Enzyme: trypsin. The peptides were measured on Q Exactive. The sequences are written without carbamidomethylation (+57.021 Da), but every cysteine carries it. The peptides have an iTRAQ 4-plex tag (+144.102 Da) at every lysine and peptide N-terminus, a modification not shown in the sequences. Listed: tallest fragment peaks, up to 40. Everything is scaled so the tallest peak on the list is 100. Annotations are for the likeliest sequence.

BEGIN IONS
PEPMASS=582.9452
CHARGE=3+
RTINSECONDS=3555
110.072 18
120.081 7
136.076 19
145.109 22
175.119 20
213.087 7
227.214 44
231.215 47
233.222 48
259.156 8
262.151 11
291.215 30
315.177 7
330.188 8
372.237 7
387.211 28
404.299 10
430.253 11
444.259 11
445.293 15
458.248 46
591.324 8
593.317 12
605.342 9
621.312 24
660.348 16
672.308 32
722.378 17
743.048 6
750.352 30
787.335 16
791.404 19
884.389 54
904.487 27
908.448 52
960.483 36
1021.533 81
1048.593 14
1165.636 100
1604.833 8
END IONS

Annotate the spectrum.
  884.389 y7+
  458.248 b5+
  960.483 b9+
  672.308 y5+
  750.352 b7+
  387.211 b4+
  621.312 b6+
  145.109 intact tag
  175.119 y1+
  136.076 immonium Y
  787.335 y6+
  593.317 a6+
  430.253 a5+
  259.156 b2+
  330.188 b3+

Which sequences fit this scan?
GGAGAYEIPDYNGYR
How sure: confident
Other candidates: none in contention